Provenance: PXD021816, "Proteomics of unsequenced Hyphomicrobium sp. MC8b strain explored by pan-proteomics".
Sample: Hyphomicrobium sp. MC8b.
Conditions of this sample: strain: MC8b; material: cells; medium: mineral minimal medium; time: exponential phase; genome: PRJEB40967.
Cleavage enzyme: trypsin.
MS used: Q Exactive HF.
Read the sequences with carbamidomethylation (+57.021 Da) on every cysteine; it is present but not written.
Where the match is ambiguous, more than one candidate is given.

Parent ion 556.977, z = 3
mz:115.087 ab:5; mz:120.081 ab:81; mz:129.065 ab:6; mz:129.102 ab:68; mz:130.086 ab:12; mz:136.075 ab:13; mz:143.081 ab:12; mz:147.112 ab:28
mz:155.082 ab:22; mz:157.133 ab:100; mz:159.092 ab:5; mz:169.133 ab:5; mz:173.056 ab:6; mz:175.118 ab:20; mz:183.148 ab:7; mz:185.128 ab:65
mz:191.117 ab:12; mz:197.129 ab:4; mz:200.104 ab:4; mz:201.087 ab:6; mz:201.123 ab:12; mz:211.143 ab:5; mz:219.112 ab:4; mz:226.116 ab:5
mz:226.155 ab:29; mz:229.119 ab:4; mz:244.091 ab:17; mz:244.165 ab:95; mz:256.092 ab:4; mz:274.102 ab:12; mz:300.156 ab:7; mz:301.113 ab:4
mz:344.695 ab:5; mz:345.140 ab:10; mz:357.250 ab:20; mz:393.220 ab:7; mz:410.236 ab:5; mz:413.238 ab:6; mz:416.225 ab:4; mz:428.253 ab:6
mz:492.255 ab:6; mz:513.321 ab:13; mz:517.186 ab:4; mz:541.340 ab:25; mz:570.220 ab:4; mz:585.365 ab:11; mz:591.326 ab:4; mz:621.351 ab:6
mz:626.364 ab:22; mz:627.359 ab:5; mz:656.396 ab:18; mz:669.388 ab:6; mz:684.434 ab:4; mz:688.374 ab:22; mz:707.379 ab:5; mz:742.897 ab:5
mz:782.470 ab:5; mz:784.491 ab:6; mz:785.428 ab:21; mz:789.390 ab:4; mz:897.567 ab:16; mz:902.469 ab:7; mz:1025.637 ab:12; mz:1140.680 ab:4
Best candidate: no reliable match